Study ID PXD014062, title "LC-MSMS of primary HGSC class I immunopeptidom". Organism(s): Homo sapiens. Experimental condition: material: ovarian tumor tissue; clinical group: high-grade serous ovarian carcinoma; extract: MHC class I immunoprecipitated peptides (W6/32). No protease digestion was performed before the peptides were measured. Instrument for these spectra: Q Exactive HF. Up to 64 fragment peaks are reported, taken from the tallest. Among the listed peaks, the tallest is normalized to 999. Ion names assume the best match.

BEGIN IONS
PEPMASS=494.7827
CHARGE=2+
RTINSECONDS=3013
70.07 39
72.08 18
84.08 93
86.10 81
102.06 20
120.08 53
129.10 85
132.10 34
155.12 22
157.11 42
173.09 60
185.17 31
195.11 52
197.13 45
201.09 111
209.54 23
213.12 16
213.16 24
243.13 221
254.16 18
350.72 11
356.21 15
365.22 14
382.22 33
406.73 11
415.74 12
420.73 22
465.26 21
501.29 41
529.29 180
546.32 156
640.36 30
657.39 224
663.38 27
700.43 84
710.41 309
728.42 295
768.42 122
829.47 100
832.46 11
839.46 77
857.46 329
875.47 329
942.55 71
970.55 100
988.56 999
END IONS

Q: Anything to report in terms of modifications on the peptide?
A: Negative.

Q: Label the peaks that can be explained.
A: 70.07 immonium P | 84.08 immonium K-NH3 | 86.10 immonium L/I | 102.06 immonium E | 120.08 immonium F | 132.10 y1+ | 173.09 int(AE-CO) | 201.09 int(AE) | 243.13 y2-H2O+ | 254.16 b2+ | 382.22 b4+ | 501.29 a5+ | 529.29 b5+ | 640.36 b6-NH3+ | 657.39 b6+ | 700.43 a7+ | 710.41 b7-H2O+ | 728.42 b7+ | 832.46 y8+ | 839.46 b8-H2O+ | 988.56 precursor+

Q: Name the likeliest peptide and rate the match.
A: RPGAFKAEL (prob. 99%)

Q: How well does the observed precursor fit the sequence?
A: Computed m/z 494.7824, giving +0.7 ppm error.

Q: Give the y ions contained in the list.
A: y1 and y8.

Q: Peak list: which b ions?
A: b2, b4, b5, b6 and b7.